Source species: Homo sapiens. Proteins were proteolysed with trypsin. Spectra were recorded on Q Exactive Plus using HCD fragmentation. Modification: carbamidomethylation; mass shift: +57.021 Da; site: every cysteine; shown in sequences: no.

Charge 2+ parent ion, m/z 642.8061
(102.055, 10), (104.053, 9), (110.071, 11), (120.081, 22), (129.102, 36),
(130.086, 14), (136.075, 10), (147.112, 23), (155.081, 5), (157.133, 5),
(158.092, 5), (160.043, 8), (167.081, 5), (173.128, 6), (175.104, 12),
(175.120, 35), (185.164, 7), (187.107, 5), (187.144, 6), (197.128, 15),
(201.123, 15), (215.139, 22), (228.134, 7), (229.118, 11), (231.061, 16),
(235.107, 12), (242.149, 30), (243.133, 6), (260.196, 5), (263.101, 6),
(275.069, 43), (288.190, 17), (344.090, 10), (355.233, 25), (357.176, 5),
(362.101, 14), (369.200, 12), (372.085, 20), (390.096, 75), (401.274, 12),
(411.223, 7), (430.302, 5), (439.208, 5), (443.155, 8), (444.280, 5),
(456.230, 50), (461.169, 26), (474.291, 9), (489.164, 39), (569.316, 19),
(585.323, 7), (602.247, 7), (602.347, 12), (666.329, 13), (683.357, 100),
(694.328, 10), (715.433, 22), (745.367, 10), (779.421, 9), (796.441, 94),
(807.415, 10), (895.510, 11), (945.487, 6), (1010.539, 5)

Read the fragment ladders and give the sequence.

With a charge of 2+, the precursor at m/z 642.8061 amounts to 1283.598 Da as a neutral molecule.

From a start of water plus a proton (19.018), the y ions read from the C-terminal end:
y1 175.120: +156.102 = R
y3 369.200: +194.080 = possibly G + H (order not shown)
y4 456.230: +87.030 = S
y5 569.316: +113.086 = L/I
y6 683.357: +114.041 = N
y7 796.441: +113.084 = L/I
y8 895.510: +99.069 = V
y9 1010.539: +115.029 = D
Last y ion to whole peptide (MH+): 274.07 = possibly C(+57.02) + N (order not shown)

We read the b series from the N-terminus, starting from a proton (1.007):
b1 160.043: +159.036 = M with the terminal +27.99
b2 275.069: +115.026 = D
b3 390.096: +115.027 = D
b4 489.164: +99.068 = V
b5 602.247: +113.083 = L/I

So far the sequence reads (+27.99)-MDDVLNLS<gap 194.080>R, with masses in place of the unread parts. L stands for leucine or isoleucine, which have the same mass.

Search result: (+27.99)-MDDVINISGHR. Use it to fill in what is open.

194.080 = GH (calculated 194.080)
Peptide mass: 1283.593 Da (calculated).

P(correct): 90%
Peak assignments:
104.053: M immonium
110.071: H immonium
158.092: y1-NH3
160.043: b1
173.128: internal IS-CO
175.120: y1
201.123: internal IS
228.134: internal IN
231.061: internal DD
275.069: b2
362.101: a3
369.200: y3
372.085: b3-H2O
390.096: b3
439.208: y4-NH3
456.230: y4
461.169: a4
489.164: b4
569.316: y5
602.247: b5
666.329: y6-NH3
683.357: y6
779.421: y7-NH3
796.441: y7
895.510: y8
1010.539: y9